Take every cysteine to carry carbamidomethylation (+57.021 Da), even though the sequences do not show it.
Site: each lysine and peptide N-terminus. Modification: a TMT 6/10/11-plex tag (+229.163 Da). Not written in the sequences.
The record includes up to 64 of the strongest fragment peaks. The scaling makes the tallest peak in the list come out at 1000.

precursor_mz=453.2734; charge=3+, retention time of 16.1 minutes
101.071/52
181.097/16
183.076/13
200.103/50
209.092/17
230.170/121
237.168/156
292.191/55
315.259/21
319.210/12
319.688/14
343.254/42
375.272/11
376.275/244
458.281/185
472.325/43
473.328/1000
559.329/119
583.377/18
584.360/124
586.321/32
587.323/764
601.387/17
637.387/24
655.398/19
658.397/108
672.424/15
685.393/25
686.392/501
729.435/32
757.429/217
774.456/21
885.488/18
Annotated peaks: immonium Q (101.071); internal AQ (200.103); tag ion (230.170); y2++ (237.168); a1+ (315.259); b1+ (343.254); y1+ (376.275); b2+ (458.281); y2+ (473.328); a3+ (559.329); y3-H2O+ (583.377); y3-NH3+ (584.360); b3+ (587.323); y3+ (601.387); y4-NH3+ (655.398); a4+ (658.397); y4+ (672.424); b4+ (686.392); a5+ (729.435); b5+ (757.429); b6+ (885.488)
Leading candidate: IDEVAQPK (99%)
Modified residues: only the fixed ones
Molecular formula: C55[13C]8H106N12[15N]2O18
Calculated mass: 1356.8019 Da
Error: -2.6 ppm
Explained intensity: 93%
Bond coverage: 7 of 7
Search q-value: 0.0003
Neutral mass: 1356.798 Da
Order not shown by the fragments: none

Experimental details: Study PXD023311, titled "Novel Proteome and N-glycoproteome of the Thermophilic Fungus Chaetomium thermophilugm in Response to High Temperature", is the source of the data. This one is from Thermochaetoides thermophila. Experimental condition: strain: CGMCC 3.17990; material: mycelium; medium: CCM medium; time: 3 days growth; temperature: 30, 50 and 55 °C mixed in one TMT set; fraction: 13. Digestion enzyme: trypsin. How were the spectra acquired? On Q Exactive Plus, using HCD.